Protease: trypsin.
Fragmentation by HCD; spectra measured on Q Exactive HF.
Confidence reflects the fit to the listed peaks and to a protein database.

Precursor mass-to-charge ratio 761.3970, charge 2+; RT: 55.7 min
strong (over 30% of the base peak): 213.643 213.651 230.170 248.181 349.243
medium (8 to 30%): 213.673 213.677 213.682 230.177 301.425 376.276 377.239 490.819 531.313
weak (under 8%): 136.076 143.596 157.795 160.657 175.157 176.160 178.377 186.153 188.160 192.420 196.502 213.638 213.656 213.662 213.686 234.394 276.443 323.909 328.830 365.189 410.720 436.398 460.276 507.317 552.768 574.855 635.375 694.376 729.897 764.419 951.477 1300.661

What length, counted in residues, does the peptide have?
The peptide is 8 residues long.

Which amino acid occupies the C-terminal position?
Lysine, K.

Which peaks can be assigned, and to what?
230.170: intact tag
349.243: a1
376.276: y1
377.239: b1
531.313: b3-CH4SO
635.375: y3
507.317: y2
136.076: immonium Y
764.419: y4
694.376: b4-CH4SO
460.276: b2-CH4SO
951.477: b6-CH4SO

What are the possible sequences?
(+229.16)-FM(+15.99)AYEQMK(+229.16) (confidence 0.99)

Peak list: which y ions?
y1, y2, y3 and y4.

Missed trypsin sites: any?
It has none.

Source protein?
Mitochondrial adenyl nucleotide antiporter SLC25A25 (Slc25a25, A2ASZ8), residues 261 to 268.